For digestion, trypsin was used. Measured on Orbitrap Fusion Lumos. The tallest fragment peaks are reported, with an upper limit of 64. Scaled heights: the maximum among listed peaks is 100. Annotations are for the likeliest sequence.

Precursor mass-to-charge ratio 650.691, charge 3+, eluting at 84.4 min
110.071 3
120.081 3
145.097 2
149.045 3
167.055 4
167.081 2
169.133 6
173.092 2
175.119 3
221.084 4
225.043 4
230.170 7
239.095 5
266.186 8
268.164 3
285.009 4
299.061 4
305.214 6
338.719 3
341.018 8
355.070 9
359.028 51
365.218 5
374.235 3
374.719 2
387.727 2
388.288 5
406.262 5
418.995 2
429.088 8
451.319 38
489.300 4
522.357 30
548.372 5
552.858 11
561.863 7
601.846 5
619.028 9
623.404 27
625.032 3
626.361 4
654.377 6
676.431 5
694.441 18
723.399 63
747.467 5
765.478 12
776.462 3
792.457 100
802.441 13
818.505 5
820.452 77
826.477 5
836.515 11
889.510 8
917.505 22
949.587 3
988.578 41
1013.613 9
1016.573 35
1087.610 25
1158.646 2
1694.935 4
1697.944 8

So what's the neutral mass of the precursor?
1949.051 Da, where the mass equals 3 times (m/z − 1.00728).

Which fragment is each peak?
y1 +K(+304.21) 451.319, y2 +A 522.357, y3 +T 623.404, y4 +A 694.441, y5 +A 765.478, y6 +A 836.515, b1 +(+304.21)-T 406.262, b3 +TF 654.377, y4-H2O 676.431, y4-H2O^2+ 338.719, y5-H2O 747.467, y5-H2O^2+ 374.235, y6-H2O 818.505, b2-H2O 489.300, b4-H3PO4 723.399, b5-H3PO4 820.452, b6-H3PO4 917.505, b7-H3PO4 1016.573, b8-H3PO4 1087.610, b9-H3PO4 1158.646, internal-AT-CO 145.097, internal-AT 173.092, internal-PVA 268.164, internal-PPVA 365.218, imm(F) 120.081, intact tag 305.214

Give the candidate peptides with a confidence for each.
1) (+304.21)-TTFS(+79.97)PPVAAATAK(+304.21): very high, 99%